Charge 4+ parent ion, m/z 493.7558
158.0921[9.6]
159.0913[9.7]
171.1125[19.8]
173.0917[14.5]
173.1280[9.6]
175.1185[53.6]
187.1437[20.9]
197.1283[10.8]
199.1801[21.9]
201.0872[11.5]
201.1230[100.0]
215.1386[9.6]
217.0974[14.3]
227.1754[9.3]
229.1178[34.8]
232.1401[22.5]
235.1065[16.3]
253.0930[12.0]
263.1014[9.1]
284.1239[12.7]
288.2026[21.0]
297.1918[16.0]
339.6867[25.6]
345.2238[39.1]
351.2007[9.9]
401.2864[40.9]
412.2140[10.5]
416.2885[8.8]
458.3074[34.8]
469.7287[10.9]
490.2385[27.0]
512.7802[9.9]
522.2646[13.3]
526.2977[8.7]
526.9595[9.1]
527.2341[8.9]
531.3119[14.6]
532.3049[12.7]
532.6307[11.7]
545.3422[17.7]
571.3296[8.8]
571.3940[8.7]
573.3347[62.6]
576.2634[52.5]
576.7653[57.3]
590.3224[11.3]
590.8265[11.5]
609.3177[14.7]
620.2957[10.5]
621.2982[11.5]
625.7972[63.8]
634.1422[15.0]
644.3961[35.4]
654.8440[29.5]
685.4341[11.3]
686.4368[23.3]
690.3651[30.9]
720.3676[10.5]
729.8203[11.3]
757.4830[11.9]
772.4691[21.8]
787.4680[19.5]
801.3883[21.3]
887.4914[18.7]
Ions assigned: 175.1185 -> y1 +R, 288.2026 -> y2 +I, 401.2864 -> y3 +L, 571.3940 -> y5 +GL, 685.4341 -> y6 +N, 772.4691 -> y7 +S, 887.4914 -> y8 +D, 512.7802 -> y9^2+ +H, 263.1014 -> b2 +FD, 729.8203 -> b13^2+, 158.0921 -> y1-17, 235.1065 -> a2
Putative peptide: FDDFRPAVHDSNGLLIR
Probability correct: 0.99
Molecular formula: C88H134N26O26
Calculated monoisotopic mass: 1970.9963 Da
Error: -1.1 ppm
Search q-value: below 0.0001
Source protein: Periplasmic glucan biosynthesis protein MdoG (mdoG, Q5LPF9)
Protein positions: 270-286
Observed mass: 1970.994 Da
Order taken from the database: F1-D2, D3-V8

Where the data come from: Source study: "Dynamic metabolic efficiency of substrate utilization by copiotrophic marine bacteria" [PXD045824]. The study's record names Alteromonas macleodii and Ruegeria pomeroyi DSS-3. The sample: strain: DSS-3; material: cells; medium: acetate. Enzyme: trypsin. The mass spectrometer was Orbitrap Fusion.